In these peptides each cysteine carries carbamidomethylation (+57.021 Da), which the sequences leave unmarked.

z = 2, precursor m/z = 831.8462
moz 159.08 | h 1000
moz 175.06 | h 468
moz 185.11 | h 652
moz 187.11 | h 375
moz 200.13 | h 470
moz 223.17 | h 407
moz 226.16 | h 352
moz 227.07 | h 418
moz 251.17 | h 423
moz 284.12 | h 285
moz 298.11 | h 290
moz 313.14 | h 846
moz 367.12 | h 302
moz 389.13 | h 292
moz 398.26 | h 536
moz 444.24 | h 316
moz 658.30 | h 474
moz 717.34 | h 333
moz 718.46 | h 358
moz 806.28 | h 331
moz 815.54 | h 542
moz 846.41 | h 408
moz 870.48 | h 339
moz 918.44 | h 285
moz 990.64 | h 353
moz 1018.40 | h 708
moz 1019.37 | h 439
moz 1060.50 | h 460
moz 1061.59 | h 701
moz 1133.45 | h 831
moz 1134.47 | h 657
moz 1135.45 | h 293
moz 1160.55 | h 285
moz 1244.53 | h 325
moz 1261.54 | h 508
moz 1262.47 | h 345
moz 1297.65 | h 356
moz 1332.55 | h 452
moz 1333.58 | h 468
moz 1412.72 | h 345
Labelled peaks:
  185.11 y1
  313.14 y2
  444.24 y3
  717.34 y5
  846.41 y6
  1018.40 y8
  1133.45 y9
  1261.54 y10
  1332.55 y11
  918.44 a9
  159.08 immonium W
  1019.37 y8 13C
  1134.47 y9 13C
  1262.47 y10 13C
  1333.58 y11 13C
Proposed peptide: GSWAQDGDESWMQR(+10.01) (near certain, 99%)
Modified residues: a heavy SILAC label on R14
Molecular formula: C63[13C]6H97N17[15N]4O25S
Theoretical neutral mass: 1661.6768 Da
Precursor error: +0.6 ppm
Share of listed intensity explained: 46%
Backbone bonds with an ion: 9 of 13
Protein match: Lysine-specific demethylase 2A (KDM2A, Q9Y2K7)
Organism: Homo sapiens

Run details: Sample source (organism): Homo sapiens. The peptides were measured on Orbitrap Fusion. Fragment m/z values are accurate only to about 0.5.